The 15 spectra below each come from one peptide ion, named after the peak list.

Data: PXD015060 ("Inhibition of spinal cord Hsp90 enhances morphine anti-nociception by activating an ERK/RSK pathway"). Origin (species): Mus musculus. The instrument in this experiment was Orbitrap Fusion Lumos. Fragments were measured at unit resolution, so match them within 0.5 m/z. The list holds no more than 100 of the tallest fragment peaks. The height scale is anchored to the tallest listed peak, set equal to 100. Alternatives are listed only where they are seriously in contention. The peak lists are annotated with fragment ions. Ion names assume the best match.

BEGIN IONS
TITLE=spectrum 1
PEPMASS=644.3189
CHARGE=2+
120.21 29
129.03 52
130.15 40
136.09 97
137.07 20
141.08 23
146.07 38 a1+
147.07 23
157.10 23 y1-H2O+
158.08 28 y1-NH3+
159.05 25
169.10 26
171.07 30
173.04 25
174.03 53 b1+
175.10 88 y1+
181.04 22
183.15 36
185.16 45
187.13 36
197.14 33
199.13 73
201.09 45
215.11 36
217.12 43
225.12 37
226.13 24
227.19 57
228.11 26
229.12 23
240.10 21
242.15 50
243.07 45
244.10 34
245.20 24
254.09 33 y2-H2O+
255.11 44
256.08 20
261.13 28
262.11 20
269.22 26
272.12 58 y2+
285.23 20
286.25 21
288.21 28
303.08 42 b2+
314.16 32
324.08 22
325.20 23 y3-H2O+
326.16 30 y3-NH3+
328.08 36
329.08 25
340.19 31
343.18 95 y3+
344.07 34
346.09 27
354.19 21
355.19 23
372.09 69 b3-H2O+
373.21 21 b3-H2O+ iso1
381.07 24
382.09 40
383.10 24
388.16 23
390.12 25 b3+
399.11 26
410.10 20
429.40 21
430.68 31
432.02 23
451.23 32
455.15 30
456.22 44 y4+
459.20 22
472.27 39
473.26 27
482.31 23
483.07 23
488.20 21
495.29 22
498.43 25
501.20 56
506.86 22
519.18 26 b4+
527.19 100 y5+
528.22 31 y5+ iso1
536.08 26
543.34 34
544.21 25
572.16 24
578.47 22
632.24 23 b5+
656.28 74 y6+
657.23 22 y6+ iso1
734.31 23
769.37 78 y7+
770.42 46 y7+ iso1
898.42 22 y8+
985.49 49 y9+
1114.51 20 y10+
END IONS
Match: (ac)-MESELEALAPR
How sure: 99%
Alternative assignments: none
Theoretical neutral mass: 1286.6177 Da; Error: +4.3 ppm

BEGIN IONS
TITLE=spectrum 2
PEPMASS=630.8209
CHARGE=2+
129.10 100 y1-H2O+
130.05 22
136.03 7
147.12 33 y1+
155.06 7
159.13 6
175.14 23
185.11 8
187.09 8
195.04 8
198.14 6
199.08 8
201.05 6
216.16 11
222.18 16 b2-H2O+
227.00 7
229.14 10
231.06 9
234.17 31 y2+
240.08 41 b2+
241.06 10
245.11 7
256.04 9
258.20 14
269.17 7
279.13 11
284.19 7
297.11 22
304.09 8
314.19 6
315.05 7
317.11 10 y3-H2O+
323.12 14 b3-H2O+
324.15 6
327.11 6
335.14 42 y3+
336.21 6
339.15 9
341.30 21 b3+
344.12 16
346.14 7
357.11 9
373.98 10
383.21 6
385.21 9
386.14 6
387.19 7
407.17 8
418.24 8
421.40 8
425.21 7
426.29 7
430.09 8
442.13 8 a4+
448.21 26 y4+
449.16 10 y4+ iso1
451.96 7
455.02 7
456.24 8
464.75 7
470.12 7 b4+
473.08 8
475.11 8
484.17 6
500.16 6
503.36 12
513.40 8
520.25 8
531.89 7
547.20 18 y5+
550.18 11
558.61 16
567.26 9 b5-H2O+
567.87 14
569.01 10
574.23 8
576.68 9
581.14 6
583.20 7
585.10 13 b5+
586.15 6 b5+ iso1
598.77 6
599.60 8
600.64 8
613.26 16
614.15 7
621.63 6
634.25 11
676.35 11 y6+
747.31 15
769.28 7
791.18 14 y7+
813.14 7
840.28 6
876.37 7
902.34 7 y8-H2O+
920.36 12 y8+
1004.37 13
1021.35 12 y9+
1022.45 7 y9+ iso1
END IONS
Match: (-nh3)-QKTEDEVLTSK
How sure: 99%
Alternative assignments: none
Theoretical neutral mass: 1259.6245 Da; Error: +2.2 ppm

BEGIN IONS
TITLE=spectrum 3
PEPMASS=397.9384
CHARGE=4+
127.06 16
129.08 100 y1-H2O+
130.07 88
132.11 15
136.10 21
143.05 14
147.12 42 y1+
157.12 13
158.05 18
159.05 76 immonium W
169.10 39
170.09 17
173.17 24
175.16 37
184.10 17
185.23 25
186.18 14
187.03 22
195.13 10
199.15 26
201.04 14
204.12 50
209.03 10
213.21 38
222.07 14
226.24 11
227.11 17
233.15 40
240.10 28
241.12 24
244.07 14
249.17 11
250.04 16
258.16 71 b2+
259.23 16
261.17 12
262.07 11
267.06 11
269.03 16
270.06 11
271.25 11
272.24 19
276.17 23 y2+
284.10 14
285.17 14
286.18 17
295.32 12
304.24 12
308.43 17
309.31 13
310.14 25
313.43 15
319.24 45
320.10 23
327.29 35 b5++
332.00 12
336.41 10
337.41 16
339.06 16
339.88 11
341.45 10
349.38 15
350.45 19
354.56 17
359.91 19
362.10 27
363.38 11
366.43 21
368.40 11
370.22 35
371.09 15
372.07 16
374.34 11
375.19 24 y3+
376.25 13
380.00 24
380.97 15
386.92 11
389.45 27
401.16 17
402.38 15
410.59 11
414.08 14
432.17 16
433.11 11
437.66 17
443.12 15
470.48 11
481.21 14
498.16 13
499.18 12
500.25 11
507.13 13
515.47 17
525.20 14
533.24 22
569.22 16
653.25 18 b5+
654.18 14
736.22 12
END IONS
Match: KEEEHM(ox)IDWVEK
How sure: 95%
Alternative assignments: none
Theoretical neutral mass: 1587.7239 Da; Error: +0.4 ppm

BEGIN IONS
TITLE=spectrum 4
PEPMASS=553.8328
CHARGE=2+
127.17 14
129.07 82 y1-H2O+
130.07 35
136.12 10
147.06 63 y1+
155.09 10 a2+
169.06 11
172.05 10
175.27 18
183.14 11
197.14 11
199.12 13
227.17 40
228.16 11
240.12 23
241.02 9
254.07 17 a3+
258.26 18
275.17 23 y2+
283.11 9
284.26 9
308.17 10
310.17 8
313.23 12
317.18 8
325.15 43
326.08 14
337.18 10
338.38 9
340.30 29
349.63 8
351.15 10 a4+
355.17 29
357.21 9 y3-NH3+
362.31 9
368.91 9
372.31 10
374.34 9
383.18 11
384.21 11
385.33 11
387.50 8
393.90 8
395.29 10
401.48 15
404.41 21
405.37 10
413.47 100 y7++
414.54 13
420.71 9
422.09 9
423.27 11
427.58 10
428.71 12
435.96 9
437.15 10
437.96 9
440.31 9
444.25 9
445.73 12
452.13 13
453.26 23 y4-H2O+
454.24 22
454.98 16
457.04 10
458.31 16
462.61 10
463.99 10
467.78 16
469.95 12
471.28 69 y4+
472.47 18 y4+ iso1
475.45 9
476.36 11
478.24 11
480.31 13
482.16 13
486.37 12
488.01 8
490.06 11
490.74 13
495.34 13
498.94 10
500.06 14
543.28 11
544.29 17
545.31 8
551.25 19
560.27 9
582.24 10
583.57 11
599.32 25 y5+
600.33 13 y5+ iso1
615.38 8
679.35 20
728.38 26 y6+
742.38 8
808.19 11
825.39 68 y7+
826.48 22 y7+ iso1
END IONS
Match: (-nh3)-QAVPEKPVKK
How sure: 99%
Alternative assignments: none
Theoretical neutral mass: 1105.6495 Da; Error: +1.4 ppm

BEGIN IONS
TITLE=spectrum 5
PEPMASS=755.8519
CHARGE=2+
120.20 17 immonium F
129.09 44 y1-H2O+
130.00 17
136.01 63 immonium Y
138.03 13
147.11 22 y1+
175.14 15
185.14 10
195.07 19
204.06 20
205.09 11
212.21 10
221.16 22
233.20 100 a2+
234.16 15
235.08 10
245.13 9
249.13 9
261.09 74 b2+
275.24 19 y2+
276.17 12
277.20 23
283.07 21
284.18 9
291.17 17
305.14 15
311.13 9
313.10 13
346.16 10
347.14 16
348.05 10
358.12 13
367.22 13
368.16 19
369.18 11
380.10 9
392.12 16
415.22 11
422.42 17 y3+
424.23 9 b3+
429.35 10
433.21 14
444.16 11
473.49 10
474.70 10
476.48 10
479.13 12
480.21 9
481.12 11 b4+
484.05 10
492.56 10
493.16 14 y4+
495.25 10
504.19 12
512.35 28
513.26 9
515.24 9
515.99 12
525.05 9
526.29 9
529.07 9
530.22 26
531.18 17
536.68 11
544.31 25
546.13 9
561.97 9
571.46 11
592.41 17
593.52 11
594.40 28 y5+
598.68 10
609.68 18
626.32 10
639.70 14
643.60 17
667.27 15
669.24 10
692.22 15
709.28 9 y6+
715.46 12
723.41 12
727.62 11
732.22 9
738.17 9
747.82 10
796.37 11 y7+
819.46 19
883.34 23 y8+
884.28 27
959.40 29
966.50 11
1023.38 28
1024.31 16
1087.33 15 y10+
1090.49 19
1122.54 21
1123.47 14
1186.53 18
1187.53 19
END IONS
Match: LFYGM(ox)SSDTAM(ox)KK
How sure: 99%
Alternative assignments: none
Theoretical neutral mass: 1509.6844 Da; Error: +3.2 ppm

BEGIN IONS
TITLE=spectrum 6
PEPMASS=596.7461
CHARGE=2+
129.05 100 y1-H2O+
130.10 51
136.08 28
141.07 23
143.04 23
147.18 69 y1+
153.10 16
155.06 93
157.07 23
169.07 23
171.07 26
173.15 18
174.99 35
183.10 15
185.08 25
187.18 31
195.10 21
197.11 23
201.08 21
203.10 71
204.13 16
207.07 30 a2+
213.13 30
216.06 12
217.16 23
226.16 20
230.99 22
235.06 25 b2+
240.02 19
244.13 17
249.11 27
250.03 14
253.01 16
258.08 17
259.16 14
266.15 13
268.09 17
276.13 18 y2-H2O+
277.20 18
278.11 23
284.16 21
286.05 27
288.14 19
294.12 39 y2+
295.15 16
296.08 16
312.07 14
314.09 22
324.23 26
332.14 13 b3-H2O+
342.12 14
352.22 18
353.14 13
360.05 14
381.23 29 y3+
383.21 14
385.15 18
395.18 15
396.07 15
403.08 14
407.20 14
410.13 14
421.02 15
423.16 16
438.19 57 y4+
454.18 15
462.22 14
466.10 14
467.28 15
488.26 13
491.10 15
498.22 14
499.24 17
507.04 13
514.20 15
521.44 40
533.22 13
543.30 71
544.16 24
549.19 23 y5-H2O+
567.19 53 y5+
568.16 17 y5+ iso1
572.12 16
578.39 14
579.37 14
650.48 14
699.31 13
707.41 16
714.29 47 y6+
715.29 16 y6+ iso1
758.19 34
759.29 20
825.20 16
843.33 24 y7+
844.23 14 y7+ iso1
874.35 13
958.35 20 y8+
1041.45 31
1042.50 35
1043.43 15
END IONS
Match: M(ox)SDEFEGSFK
How sure: 99%
Alternative assignments: none
Theoretical neutral mass: 1191.4754 Da; Error: +1.9 ppm

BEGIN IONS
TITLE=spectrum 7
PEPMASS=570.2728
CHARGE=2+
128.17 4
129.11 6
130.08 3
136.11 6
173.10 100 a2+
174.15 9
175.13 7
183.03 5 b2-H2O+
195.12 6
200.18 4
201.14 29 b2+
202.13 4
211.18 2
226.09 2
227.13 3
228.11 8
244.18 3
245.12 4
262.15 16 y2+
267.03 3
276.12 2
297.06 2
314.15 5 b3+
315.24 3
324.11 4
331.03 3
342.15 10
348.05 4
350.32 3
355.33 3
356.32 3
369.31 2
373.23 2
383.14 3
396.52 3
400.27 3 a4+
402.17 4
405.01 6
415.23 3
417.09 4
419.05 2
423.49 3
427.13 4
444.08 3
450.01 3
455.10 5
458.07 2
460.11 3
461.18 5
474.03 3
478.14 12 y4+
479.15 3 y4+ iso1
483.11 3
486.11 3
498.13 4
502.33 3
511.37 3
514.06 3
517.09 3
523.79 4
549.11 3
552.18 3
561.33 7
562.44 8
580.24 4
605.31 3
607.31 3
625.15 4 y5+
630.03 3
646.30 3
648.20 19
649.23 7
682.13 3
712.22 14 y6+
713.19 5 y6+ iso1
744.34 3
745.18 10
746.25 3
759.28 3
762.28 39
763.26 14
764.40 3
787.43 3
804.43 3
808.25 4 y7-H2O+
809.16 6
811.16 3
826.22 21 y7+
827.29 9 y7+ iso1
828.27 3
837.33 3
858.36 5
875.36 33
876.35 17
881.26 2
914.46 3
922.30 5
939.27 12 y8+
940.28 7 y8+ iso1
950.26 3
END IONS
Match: SIINSM(ox)SESR
How sure: 99%
Alternative assignments: none
Theoretical neutral mass: 1138.5288 Da; Error: +1.9 ppm

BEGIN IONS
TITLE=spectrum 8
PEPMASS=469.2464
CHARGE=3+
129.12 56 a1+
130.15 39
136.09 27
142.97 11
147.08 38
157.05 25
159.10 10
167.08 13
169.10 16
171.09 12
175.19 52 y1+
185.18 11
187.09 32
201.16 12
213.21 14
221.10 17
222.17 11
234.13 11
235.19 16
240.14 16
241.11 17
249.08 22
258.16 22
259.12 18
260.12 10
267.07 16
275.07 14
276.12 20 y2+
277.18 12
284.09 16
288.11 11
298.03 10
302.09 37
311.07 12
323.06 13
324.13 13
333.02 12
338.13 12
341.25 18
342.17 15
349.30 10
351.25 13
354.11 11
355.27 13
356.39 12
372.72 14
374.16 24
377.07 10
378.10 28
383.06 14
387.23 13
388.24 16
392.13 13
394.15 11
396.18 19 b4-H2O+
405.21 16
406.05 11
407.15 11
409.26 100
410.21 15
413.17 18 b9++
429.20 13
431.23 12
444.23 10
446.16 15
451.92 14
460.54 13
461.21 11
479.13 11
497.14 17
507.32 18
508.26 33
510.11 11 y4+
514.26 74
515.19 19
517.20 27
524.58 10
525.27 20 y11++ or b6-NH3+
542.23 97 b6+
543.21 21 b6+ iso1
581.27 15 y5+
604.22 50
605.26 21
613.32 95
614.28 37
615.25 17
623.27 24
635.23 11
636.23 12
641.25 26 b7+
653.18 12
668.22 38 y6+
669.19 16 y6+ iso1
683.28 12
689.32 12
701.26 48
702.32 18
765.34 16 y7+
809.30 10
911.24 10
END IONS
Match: RLSGGAVPSASM(ox)TR
How sure: 99%
Alternative assignments: none
Theoretical neutral mass: 1404.7143 Da; Error: +2.1 ppm

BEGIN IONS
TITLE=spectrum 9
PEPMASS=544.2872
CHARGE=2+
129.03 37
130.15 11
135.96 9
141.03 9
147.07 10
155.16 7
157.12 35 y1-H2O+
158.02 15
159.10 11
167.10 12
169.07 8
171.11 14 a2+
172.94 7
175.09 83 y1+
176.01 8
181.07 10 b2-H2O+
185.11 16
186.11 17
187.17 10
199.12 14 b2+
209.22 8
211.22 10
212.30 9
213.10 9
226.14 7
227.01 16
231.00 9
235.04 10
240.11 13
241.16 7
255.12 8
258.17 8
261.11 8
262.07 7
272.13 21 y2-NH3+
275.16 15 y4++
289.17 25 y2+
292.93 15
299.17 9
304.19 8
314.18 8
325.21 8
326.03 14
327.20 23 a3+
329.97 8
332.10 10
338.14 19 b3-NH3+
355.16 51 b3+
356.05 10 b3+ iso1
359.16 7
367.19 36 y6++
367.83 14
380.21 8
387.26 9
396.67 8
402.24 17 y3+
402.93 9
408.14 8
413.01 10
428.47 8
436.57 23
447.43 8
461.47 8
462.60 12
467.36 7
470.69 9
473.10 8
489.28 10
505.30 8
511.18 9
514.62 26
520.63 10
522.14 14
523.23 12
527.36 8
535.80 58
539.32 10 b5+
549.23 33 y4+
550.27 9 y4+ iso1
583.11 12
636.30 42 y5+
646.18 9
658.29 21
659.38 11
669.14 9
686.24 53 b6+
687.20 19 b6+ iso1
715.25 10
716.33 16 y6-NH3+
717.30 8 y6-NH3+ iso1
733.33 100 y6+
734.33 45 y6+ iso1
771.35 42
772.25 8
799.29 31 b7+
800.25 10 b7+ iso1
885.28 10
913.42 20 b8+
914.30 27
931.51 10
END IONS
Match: (pyro)-QSRPSFINR
How sure: 99%
Alternative assignments: none
Theoretical neutral mass: 1086.5570 Da; Error: +2.6 ppm

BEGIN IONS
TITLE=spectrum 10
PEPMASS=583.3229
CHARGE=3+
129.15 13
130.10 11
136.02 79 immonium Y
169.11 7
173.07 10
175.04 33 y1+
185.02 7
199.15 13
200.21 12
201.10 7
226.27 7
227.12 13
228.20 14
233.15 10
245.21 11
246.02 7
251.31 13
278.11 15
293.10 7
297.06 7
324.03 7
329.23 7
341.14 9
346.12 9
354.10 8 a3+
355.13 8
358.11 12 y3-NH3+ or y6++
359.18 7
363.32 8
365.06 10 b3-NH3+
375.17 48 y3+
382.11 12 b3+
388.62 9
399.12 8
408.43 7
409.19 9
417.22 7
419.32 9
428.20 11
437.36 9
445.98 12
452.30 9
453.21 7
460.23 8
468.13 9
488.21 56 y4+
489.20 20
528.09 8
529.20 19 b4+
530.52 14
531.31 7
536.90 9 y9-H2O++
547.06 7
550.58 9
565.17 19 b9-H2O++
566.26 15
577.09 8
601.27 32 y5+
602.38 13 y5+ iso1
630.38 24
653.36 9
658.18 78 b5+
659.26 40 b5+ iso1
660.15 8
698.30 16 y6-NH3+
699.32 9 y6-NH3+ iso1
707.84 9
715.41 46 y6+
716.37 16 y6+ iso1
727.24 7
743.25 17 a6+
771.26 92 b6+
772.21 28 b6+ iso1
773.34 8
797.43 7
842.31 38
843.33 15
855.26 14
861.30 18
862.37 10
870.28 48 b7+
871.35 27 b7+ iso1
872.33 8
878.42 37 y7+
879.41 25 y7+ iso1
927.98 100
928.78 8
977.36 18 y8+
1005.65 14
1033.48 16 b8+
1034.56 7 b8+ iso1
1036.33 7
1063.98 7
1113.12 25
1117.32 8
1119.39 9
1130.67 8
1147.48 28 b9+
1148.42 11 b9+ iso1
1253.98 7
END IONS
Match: (-nh3)-QNRFEIVYNLLSLR
How sure: 99%
Alternative assignments: none
Theoretical neutral mass: 1746.9417 Da; Error: +3.0 ppm

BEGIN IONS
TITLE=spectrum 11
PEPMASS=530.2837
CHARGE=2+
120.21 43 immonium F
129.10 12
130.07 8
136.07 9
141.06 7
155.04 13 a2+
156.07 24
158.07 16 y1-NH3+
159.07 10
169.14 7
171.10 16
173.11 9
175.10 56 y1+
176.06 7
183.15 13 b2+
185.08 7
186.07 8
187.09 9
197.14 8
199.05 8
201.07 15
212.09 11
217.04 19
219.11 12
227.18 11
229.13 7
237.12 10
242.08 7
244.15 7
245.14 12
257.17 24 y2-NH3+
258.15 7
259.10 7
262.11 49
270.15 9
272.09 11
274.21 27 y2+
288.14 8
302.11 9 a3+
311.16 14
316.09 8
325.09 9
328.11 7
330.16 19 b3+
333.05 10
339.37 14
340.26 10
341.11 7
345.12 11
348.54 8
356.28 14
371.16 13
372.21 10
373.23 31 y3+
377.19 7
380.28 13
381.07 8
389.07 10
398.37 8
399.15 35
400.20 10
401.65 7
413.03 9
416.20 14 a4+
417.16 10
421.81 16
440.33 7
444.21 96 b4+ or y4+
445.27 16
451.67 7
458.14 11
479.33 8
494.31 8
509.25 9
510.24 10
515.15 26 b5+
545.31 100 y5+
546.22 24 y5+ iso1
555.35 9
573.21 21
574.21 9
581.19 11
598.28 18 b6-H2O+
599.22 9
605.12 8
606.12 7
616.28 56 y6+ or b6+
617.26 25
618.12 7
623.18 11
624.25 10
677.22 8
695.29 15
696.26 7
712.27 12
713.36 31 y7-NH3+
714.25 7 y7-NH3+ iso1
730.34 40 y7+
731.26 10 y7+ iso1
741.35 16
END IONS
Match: (-nh3)-QAFNATAVVR
How sure: 99%
Alternative assignments: none
Theoretical neutral mass: 1058.5509 Da; Error: +1.8 ppm

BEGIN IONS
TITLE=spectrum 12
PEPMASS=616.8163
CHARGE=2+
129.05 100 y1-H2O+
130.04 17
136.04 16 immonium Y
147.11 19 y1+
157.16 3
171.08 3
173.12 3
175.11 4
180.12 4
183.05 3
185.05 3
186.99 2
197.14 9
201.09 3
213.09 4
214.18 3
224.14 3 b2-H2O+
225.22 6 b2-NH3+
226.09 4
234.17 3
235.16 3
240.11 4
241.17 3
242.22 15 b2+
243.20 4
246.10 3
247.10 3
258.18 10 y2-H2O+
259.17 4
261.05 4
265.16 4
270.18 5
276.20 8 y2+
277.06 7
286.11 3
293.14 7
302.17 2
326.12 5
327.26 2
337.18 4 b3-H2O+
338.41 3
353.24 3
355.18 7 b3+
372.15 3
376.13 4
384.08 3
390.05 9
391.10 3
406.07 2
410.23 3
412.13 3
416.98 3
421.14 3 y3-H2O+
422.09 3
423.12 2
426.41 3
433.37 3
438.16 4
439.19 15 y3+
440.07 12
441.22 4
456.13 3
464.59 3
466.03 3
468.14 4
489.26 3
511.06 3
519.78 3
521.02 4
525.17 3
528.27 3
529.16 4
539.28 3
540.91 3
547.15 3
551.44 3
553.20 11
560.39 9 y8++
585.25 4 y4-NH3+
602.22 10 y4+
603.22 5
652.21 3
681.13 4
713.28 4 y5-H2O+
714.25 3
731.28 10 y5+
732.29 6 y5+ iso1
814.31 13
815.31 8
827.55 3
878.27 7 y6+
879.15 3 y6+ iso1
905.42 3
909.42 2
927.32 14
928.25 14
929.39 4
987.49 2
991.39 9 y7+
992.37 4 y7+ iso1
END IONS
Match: LKIM(ox)EYYEK
How sure: 99%
Alternative assignments: none
Theoretical neutral mass: 1231.6159 Da; Error: +1.8 ppm

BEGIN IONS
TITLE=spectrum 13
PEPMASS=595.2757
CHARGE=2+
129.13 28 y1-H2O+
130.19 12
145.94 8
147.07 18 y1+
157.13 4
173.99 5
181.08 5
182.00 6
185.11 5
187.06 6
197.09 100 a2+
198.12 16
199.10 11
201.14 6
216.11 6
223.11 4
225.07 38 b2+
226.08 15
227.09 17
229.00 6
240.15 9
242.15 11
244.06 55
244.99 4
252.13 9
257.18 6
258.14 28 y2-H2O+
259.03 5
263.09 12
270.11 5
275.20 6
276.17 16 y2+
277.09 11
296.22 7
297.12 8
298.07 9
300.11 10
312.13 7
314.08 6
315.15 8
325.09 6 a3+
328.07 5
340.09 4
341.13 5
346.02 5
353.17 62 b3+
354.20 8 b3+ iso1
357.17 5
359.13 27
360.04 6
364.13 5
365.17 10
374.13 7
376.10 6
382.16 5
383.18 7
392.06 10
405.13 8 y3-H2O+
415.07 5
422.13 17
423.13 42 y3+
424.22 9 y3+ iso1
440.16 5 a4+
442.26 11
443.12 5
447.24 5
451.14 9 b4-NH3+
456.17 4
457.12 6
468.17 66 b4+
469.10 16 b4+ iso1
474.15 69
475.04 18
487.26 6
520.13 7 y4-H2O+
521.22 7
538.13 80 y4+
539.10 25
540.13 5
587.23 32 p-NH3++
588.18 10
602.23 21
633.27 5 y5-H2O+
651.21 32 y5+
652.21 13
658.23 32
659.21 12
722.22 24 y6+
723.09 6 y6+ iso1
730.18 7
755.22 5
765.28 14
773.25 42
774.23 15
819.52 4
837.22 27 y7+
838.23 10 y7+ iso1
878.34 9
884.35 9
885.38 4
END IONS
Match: (-nh3)-QIQDAIDM(ox)EK
How sure: 99%
Alternative assignments: none
Theoretical neutral mass: 1188.5333 Da; Error: +3.0 ppm

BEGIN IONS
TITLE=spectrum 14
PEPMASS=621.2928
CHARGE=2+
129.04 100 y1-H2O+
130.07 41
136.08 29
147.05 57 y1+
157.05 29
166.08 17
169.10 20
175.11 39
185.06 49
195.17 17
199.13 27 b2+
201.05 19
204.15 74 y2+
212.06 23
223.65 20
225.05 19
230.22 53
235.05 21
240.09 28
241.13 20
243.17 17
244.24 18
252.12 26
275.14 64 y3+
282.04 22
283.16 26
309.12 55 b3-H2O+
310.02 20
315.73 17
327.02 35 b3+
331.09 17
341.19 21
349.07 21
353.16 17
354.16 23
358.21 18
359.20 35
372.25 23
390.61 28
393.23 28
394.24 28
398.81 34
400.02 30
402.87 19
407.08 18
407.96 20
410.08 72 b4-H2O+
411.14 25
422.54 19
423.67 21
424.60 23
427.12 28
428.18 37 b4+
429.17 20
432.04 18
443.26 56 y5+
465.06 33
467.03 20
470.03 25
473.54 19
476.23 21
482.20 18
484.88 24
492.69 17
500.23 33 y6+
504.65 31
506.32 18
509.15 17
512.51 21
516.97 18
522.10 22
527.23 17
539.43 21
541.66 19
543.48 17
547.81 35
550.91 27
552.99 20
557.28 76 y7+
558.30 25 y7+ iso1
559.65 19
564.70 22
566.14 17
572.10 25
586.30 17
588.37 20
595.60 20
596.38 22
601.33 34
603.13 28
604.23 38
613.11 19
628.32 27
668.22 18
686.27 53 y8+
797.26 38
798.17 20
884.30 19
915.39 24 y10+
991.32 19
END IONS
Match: (pyro)-QSQTQEGGPAAGK
How sure: 99%
Alternative assignments: none
Theoretical neutral mass: 1240.5684 Da; Error: +2.1 ppm

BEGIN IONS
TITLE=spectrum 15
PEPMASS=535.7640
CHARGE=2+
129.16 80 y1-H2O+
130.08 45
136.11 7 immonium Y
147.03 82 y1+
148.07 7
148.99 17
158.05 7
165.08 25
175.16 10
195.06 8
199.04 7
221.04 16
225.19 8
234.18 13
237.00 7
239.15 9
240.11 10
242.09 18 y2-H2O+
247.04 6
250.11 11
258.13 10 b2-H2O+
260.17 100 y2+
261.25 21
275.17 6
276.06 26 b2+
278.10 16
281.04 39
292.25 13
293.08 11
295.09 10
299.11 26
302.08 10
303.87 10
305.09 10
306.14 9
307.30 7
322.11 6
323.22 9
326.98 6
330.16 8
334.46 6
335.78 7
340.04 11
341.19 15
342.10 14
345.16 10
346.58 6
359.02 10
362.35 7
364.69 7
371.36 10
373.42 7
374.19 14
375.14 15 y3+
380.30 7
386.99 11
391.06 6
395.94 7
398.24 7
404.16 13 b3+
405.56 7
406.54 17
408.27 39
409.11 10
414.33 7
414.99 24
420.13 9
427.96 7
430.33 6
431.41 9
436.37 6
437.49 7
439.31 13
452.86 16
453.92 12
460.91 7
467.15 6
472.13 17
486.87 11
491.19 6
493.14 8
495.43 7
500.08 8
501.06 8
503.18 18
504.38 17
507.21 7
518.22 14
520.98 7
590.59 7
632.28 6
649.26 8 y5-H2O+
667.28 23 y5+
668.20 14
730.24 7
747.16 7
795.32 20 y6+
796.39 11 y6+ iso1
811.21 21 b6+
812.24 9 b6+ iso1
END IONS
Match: M(ox)QKYEDIK
How sure: 99%
Alternative assignments: none
Theoretical neutral mass: 1069.5114 Da; Error: +1.9 ppm